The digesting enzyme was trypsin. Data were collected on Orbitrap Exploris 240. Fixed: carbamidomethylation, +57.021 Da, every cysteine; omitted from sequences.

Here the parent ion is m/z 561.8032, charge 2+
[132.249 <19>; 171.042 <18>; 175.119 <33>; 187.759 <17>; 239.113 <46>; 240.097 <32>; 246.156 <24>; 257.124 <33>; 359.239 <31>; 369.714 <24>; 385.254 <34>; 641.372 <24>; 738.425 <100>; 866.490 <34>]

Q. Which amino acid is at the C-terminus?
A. Arginine, symbol R.

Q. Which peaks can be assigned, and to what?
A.
| m/z | ion |
|---|---|
| 175.119 | y1 +R |
| 385.254 | y3 +PL |
| 641.372 | y5 +QQ |
| 738.425 | y6 +P |
| 369.714 | y6²⁺ |
| 866.490 | y7 +Q |
| 257.124 | b2 +QQ |
| 239.113 | b2-H2O |
| 240.097 | b2-NH3 |

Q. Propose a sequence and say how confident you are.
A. QQQPQQPLR
Assignment confidence: 0.99

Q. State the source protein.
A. Cell division protein FtsZ (ftsZ, Q5ZSB0, Legionella pneumophila), residues 325 to 333.